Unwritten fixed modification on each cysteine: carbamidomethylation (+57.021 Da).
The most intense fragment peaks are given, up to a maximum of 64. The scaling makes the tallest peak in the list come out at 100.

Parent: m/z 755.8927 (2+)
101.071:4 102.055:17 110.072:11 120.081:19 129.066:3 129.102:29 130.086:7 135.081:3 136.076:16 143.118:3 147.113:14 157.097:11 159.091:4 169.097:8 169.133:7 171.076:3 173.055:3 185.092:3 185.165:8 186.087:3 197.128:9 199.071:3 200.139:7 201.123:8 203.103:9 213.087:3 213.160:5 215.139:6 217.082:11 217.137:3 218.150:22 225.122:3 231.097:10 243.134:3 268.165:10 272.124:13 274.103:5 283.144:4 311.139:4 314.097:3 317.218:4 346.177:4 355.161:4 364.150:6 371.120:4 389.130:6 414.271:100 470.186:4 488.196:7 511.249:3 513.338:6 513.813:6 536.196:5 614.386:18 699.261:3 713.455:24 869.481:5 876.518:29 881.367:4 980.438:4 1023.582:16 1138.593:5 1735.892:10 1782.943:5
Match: VGDTDFYVTVPVAK - 0.99
Elemental formula: C70H107N15O22; Monoisotopic mass: 1509.7715 Da; Precursor error: -0.4 ppm; Intensity explained: 71%; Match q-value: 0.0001
Peak identities: 147.113 y1 +K, 218.150 y2 +A, 317.218 y3 +V, 414.271 y4 +P, 513.338 y5 +V, 614.386 y6 +T, 713.455 y7 +V, 876.518 y8 +Y, 1023.582 y9 +F, 157.097 b2 +VG, 272.124 b3 +D, 488.196 b5 +TD, 130.086 y1-NH3, 200.139 y2-H2O, 201.123 y2-NH3, 355.161 b4-H2O, 470.186 b5-H2O, 980.438 b9-H2O, 129.102 a2, 169.133 int. VP-CO, 173.055 int. GD, 197.128 int. VP, 199.071 int. DT-H2O, 217.082 int. DT, 268.165 int. PVA, 274.103 int. GDT, 283.144 int. FY-CO, 311.139 int. FY, 364.150 int. TDF, 389.130 int. GDTD, 120.081 immonium F, 136.076 immonium Y

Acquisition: Derived from Danio rerio. Recorded for this sample: material: larval heads. Protease used: trypsin. Spectrometer: Q Exactive. Charge deconvolution was applied to those fragments whose charge was readable.